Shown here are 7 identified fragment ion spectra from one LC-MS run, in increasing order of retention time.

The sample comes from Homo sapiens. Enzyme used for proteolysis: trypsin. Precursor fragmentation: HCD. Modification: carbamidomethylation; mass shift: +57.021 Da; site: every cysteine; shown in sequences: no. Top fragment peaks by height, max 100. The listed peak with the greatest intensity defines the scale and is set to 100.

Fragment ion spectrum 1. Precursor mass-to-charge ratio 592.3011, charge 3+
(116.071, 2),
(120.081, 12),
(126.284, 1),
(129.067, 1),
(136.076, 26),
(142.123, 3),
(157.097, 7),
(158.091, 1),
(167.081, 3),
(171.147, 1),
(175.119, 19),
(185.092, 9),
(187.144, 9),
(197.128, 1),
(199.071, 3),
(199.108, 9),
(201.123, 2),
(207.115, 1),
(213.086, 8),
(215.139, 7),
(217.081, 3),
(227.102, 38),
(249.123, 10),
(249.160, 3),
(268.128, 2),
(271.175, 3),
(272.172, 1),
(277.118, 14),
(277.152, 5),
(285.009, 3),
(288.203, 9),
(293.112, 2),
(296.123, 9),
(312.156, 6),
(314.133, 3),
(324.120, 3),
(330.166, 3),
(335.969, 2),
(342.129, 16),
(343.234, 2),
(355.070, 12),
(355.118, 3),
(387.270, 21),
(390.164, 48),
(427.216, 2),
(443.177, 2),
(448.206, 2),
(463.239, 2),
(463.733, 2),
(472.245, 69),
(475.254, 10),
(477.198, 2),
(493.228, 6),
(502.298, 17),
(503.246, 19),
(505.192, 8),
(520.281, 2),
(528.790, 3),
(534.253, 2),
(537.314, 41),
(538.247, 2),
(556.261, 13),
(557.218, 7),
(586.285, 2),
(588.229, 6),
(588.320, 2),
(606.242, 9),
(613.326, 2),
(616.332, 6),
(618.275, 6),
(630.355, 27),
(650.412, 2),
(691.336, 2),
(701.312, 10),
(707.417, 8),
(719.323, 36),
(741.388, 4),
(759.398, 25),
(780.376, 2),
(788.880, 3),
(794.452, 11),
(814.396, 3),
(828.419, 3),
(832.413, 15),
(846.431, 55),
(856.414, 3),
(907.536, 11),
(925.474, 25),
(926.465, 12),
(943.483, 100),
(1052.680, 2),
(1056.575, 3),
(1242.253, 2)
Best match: ITDPEYLPSEQDVLR (near certain, 99%)
Modified residues: none
Monoisotopic mass: 1773.8785 Da
From protein: Guanine nucleotide-binding protein G(t) subunit alpha-2 (GNAT2, P19087)
Order not shown by the fragments: I1-T2
Peak labels:
- 136.076: Imm-Y
- 157.097: int PS-CO
- 158.091: y1-NH3
- 167.081: int PS-H2O
- 175.119: y1
- 185.092: int PS
- 187.144: a2
- 197.128: b2-H2O
- 199.071: int TD-H2O
- 199.108: int PE-CO
- 213.086: int DP
- 215.139: b2
- 217.081: int TD
- 227.102: int PE
- 249.160: int YL-CO
- 271.175: y2-NH3
- 277.152: int YL
- 288.203: y2
- 293.112: int EY
- 296.123: int TDP-H2O
- 312.156: b3-H2O
- 314.133: int TDP
- 324.120: int DPE-H2O
- 330.166: b3
- 342.129: int DPE
- 387.270: y3
- 390.164: int PEY
- 427.216: b4
- 443.177: int TDPE
- 463.239: y8-H2O++
- 463.733: y8-NH3++
- 472.245: y8++
- 502.298: y4
- 503.246: int PEYL
- 505.192: int DPEY
- 528.790: y9++
- 538.247: b5-H2O
- 556.261: b5
- 557.218: int PSEQD
- 613.326: y5-NH3
- 630.355: y5
- 701.312: b6-H2O
- 719.323: b6
- 741.388: y6-H2O
- 759.398: y6
- 814.396: b7-H2O
- 828.419: y7-H2O
- 832.413: b7
- 846.431: y7
- 925.474: y8-H2O
- 926.465: y8-NH3
- 943.483: y8
- 1056.575: y9

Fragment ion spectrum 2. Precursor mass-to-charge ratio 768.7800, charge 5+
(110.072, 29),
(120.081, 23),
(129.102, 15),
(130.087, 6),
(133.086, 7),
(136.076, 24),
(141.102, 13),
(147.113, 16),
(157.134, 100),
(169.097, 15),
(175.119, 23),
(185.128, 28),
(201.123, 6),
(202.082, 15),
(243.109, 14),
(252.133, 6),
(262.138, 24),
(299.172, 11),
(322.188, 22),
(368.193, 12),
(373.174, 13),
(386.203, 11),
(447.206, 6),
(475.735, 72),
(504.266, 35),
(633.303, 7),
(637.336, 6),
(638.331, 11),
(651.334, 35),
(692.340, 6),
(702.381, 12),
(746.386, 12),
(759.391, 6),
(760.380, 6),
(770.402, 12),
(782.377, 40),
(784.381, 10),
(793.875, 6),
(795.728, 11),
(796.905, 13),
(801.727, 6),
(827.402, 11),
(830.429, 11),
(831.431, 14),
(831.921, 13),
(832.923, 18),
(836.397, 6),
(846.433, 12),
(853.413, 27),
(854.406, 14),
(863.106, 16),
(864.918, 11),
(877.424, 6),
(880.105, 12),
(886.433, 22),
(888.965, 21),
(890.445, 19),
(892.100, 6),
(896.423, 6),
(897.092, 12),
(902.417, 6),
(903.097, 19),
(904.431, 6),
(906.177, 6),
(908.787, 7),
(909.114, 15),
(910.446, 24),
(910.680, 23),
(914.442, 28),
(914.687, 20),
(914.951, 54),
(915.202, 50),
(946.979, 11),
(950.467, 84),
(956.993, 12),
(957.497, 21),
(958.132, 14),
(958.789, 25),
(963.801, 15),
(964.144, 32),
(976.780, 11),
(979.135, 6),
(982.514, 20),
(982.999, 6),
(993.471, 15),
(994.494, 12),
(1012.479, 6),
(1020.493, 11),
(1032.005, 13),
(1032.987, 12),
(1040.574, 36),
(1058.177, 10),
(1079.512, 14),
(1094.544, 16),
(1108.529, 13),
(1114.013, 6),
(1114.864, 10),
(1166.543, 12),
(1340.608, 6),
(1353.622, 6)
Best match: AINSLGIHVLDSSRPTDPLSHSSNSSSEPAMFIEDK picked at isotope +1 (very likely, 90%)
Modified residues: none
Monoisotopic mass: 3837.8479 Da
From protein: ATPase WRNIP1 (WRNIP1, Q96S55)
Order not shown by the fragments: A1-I2, L5-D11, S12-D17, P18-N24, I33-E34
Peak labels:
- 110.072: Imm-H
- 120.081: Imm-F
- 129.102: y1-H2O
- 130.087: y1-NH3
- 147.113: y1
- 157.134: a2
- 185.128: b2
- 262.138: y2
- 299.172: b3
- 368.193: b4-H2O
- 373.174: y3-H2O
- 386.203: b4
- 447.206: int PAMF
- 475.735: y8++
- 504.266: y4
- 651.334: y5
- 782.377: y6
- 836.397: y7-NH3
- 853.413: y7
- 888.965: b17++
- 950.467: y8
- 963.801: b28+++
- 964.144: b28+++ M+1
- 1079.512: y9
- 1166.543: y10
- 1340.608: y12
- 1353.622: y25++

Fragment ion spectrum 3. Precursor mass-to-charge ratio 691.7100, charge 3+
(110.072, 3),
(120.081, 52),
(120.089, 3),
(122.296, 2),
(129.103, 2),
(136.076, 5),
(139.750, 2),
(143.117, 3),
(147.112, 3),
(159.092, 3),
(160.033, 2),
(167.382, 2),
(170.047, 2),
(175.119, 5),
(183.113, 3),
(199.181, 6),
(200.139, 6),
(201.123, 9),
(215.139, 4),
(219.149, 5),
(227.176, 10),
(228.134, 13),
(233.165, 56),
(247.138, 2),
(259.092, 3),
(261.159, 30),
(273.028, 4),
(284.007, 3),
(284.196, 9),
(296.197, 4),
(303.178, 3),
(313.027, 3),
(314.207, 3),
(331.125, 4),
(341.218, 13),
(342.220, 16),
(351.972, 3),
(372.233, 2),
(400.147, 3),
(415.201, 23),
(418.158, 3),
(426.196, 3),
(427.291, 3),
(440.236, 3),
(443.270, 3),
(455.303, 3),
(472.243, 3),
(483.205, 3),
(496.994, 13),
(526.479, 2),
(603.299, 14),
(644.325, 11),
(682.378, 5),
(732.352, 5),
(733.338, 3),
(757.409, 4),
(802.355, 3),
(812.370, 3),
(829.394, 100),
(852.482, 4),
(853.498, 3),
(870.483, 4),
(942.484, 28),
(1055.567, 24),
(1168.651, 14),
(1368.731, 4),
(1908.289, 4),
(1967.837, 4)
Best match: FLLSDQSLLLLPEYHQR picked at isotope +1 (very likely, 85%); another sequence or form (long shot, 15%)
Modified residues: none
Monoisotopic mass: 2071.1102 Da
From protein: Superkiller complex protein 2 (SKIC2, Q15477)
Order not shown by the fragments: F1-L2, L3-L8, P12-E13
Peak labels:
- 110.072: Imm-H
- 120.081: Imm-F
- 136.076: Imm-Y
- 175.119: y1
- 183.113: int LS-H2O
- 199.181: int LL-CO
- 201.123: int LS
- 227.176: int LL
- 233.165: a2
- 261.159: b2
- 296.197: int LLS-H2O
- 303.178: y2
- 314.207: int LLS
- 331.125: int SDQ
- 415.201: y6++
- 418.158: int SDQS
- 427.291: int SLLL
- 440.236: y3
- 443.270: b4-H2O
- 603.299: y4
- 812.370: y6-NH3
- 829.394: y6
- 942.484: y7
- 1055.567: y8
- 1168.651: y9

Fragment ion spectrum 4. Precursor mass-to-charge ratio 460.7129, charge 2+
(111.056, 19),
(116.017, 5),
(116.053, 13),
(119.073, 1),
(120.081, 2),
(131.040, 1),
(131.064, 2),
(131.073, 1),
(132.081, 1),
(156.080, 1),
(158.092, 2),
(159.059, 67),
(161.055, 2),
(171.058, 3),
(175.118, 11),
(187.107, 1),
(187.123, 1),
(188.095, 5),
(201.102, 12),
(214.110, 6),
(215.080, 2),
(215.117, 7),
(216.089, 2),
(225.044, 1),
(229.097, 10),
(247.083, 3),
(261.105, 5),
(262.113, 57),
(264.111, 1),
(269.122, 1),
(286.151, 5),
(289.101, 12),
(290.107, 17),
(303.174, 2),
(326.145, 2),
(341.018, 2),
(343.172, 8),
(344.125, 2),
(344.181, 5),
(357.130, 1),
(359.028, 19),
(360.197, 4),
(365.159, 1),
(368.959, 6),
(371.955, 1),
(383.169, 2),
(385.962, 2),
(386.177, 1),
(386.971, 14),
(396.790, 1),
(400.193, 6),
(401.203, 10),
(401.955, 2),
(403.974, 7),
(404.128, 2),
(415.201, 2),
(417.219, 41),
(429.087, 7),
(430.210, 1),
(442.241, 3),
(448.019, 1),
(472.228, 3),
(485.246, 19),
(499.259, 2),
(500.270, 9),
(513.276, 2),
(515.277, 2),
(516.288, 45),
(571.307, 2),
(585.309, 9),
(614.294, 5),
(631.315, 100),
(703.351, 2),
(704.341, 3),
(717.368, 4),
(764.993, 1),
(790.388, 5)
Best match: (+43.01)-M(+15.99)VDVGGQR (very likely, 90%)
Modified residues: carbamylation on the N-terminus and oxidation on M1
Monoisotopic mass: 919.4182 Da
Order not shown by the fragments: M1-V2
Peak labels:
- 158.092: y1-NH3
- 175.118: y1
- 286.151: y2-NH3
- 303.174: y2
- 343.172: y3-NH3
- 360.197: y3
- 400.193: y4-NH3
- 417.219: y4
- 499.259: y5-NH3
- 516.288: y5
- 614.294: y6-NH3
- 631.315: y6

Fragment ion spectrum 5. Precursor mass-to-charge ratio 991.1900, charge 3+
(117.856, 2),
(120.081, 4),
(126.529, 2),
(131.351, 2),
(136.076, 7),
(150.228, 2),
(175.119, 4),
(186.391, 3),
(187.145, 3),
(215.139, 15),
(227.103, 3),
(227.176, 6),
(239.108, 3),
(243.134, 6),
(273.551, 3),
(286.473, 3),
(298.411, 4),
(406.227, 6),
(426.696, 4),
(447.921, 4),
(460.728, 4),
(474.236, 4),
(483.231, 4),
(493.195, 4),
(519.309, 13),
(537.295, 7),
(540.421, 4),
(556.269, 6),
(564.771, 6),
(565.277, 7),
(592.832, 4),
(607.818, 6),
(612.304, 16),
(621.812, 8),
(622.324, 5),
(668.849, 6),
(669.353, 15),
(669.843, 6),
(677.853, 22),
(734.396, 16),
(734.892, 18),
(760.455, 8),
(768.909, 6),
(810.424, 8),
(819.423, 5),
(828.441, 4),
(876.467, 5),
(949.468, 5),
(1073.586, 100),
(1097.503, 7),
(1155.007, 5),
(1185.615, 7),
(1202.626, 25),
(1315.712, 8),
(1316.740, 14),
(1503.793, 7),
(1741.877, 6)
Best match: EIDKNDHLYILLSTLEPTDAGILGTTK picked at isotope +1 (very likely, 90%)
Modified residues: none
Monoisotopic mass: 2969.5597 Da
From protein: Melanoma-associated antigen D2 (MAGED2, Q9UNF1)
Order not shown by the fragments: E1-I2, D3-H7, L8-Y9, S13-T14, P17-D19, A20-I22, G24-K27
Peak labels:
- 136.076: Imm-Y
- 215.139: a2
- 227.103: int EP
- 227.176: int IL
- 243.134: b2
- 406.227: y4
- 426.696: b7++
- 474.236: b8-H2O++
- 519.309: y5
- 537.295: y11++
- 564.771: b9++
- 565.277: b9++ M+1
- 612.304: b10-H2O++
- 668.849: b11-H2O++
- 669.353: b11-H2O++ M+1
- 677.853: b11++
- 734.396: b12++
- 734.892: b12++ M+1
- 760.455: y8
- 768.909: b13-H2O++
- 819.423: b14-H2O++
- 828.441: b14++
- 876.467: b15-NH3++
- 1073.586: y11
- 1202.626: y12
- 1315.712: y13
- 1503.793: y15

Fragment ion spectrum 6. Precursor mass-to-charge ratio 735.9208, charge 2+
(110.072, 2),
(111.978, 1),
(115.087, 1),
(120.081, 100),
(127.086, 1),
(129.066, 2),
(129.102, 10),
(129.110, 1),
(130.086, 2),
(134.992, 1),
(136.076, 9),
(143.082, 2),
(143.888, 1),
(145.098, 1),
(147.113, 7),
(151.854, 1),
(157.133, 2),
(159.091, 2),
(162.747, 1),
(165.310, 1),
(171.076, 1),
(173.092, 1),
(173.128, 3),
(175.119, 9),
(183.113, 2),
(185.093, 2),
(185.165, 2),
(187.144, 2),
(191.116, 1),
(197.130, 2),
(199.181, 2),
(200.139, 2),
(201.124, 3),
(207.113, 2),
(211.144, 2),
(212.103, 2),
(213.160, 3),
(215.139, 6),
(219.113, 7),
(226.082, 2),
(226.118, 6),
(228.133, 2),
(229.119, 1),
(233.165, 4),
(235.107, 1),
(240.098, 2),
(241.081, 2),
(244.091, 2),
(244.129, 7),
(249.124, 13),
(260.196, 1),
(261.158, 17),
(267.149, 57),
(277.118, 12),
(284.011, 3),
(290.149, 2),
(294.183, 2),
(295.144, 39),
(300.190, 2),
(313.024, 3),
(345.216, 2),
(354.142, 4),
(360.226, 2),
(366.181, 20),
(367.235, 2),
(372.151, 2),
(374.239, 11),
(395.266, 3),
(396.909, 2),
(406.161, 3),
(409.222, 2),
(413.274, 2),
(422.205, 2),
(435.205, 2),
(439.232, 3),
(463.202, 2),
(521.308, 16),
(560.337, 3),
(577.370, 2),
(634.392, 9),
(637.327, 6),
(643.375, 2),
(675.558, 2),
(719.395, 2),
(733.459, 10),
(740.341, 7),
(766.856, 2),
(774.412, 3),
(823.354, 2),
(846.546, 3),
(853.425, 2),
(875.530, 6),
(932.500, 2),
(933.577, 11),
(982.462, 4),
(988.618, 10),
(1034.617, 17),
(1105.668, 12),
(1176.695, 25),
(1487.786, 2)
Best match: FFAATSIVLFLNK (near certain, 99%)
Modified residues: none
Monoisotopic mass: 1469.8282 Da
From protein: Guanine nucleotide-binding protein G(t) subunit alpha-2 (GNAT2, P19087)
Order not shown by the fragments: none
Peak labels:
- 115.087: int AA-CO
- 120.081: Imm-F
- 129.102: y1-H2O
- 130.086: y1-NH3
- 143.082: int AA
- 145.098: int AT-CO
- 147.113: y1
- 173.092: int AT
- 173.128: int SI-CO
- 183.113: int SI-H2O
- 185.165: int IV-CO
- 191.116: int FA-CO
- 200.139: int LN-CO
- 201.124: int SI
- 213.160: int IV
- 219.113: int FA
- 228.133: int LN
- 244.129: y2-NH3
- 261.158: y2
- 267.149: a2
- 290.149: int FAA
- 295.144: b2
- 300.190: int SIV
- 360.226: int VLF
- 366.181: b3
- 367.235: y6++
- 374.239: y3
- 413.274: int SIVL
- 521.308: y4
- 634.392: y5
- 733.459: y6
- 846.546: y7
- 933.577: y8
- 1034.617: y9
- 1105.668: y10
- 1176.695: y11

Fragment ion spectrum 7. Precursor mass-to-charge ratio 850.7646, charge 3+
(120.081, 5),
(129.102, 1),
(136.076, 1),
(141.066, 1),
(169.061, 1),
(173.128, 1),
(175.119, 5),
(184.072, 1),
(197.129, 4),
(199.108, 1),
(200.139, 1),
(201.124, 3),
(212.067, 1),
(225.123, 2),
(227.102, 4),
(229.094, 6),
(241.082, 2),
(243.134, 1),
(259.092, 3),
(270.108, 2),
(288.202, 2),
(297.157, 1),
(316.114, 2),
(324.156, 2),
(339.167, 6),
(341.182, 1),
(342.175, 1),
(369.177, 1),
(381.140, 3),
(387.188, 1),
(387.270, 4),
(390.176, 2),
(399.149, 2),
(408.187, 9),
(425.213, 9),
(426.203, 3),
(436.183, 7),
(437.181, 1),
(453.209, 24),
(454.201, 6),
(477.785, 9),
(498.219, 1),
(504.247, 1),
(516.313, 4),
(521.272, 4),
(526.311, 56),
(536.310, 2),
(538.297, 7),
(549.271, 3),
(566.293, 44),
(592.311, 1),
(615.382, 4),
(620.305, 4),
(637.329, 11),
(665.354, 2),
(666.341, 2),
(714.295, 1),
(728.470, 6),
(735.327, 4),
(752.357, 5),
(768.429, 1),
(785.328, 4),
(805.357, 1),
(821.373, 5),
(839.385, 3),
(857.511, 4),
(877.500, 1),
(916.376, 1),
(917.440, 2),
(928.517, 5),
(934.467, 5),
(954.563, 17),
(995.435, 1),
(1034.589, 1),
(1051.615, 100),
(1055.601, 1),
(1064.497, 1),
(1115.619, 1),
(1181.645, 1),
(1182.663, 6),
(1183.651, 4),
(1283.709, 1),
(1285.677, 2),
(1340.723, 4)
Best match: (-17.03)-QLNNLADSIEEGTMPPELVEVIR (near certain, 99%)
Modified residues: cyclisation to pyroglutamate on the N-terminus
Monoisotopic mass: 2549.2683 Da
From protein: Guanine nucleotide-binding protein G(t) subunit alpha-2 (GNAT2, P19087)
Order not shown by the fragments: Q1-L2, I9-E11
Peak labels:
- 173.128: int SI-CO
- 175.119: y1
- 197.129: a2
- 199.108: int PE-CO
- 201.124: int SI
- 225.123: b2
- 227.102: int PE
- 229.094: int NN
- 241.082: int EE-H2O
- 243.134: int IE
- 259.092: int EE
- 288.202: y2
- 316.114: int EEG
- 324.156: int PPE
- 339.167: b3
- 342.175: int LNN
- 387.188: int LADS
- 387.270: y3
- 425.213: a4
- 436.183: b4-NH3
- 453.209: b4
- 477.785: y8++
- 516.313: y4
- 526.311: y9++
- 536.310: int PPELV
- 538.297: a5
- 549.271: b5-NH3
- 566.293: b5
- 615.382: y5
- 620.305: b6-NH3
- 637.329: b6
- 665.354: int PPELVE
- 728.470: y6
- 735.327: b7-NH3
- 752.357: b7
- 821.373: b8-H2O
- 839.385: b8
- 857.511: y7
- 934.467: b9-H2O
- 954.563: y8
- 1034.589: y9-NH3
- 1051.615: y9
- 1064.497: b10-NH3
- 1182.663: y10
- 1283.709: y11
- 1340.723: y12